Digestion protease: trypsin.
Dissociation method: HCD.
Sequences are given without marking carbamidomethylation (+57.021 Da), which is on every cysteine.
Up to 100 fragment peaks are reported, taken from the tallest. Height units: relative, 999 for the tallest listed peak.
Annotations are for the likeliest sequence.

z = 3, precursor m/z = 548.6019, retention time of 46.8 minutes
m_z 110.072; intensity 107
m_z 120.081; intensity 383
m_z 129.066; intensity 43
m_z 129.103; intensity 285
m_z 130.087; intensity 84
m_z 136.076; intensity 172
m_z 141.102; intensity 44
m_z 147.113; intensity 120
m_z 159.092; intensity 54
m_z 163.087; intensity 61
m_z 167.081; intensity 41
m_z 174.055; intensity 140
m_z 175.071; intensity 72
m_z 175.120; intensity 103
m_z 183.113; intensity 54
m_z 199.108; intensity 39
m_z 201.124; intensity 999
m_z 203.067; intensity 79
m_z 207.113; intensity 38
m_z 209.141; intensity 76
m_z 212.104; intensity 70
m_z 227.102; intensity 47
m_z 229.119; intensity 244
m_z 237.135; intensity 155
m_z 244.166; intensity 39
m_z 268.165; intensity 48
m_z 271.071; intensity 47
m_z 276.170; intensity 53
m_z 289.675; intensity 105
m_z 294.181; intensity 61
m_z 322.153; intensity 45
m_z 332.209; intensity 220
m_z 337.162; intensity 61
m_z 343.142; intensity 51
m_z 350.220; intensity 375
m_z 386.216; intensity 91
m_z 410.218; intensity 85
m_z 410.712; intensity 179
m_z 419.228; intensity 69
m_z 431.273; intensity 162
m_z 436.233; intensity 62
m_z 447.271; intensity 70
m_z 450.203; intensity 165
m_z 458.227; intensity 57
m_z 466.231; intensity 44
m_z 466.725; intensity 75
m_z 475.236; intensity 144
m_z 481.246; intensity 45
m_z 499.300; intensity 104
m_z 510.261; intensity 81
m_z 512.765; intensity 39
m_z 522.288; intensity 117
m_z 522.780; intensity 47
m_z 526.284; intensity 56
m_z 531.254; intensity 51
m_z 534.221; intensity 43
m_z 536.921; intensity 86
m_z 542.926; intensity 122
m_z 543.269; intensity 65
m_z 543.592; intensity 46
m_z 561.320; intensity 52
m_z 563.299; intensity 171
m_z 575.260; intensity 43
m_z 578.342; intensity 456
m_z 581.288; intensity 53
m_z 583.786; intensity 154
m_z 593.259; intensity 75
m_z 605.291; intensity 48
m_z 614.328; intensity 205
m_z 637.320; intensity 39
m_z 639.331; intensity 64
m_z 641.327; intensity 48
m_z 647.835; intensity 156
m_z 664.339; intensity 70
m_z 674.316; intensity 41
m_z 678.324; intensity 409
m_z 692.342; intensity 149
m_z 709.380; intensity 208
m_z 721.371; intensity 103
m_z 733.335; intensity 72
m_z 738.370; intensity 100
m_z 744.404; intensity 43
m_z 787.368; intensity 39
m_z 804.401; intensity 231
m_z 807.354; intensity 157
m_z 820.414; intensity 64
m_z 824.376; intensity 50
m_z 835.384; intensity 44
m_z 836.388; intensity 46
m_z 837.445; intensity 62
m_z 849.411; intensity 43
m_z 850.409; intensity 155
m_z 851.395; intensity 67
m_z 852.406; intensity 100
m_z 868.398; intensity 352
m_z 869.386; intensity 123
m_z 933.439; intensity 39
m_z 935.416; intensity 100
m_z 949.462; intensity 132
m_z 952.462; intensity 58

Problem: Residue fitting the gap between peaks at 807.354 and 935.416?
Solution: Between the peaks lies a gap of 128.062, matching glutamine (Q), for which the residue mass is 128.059.

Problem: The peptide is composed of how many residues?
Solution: The peptide is 13 residues long.

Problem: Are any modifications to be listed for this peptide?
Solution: Yes - deamidation on N1.

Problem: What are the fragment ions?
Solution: 578.34 [y4] | 120.08 [imm. F] | 129.10 [y1-H2O] | 709.38 [y5] | 410.71 [y6-NH3++] | 431.27 [y3] | 807.35 [b7] | 647.84 [y10++] | 583.79 [y9++] | 542.93 [prec-NH3+++] | 147.11 [y1] | 289.68 [y4++] | 721.37 [y11++] | 935.42 [b8] | 130.09 [y1-NH3] | 510.26 [y12+++] | 203.07 [b2] | 593.26 [b5] | 175.07 [a2] | 419.23 [y6++] | 820.41 [y6-NH3] | 837.45 [y6] | 952.46 [y7] | 458.23 [KDVD internal] | 561.32 [y4-NH3] | 481.25 [y11+++] | 674.32 [b6-H2O]

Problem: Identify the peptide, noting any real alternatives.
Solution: N(+0.98)SFKDVDQMFQRK 99%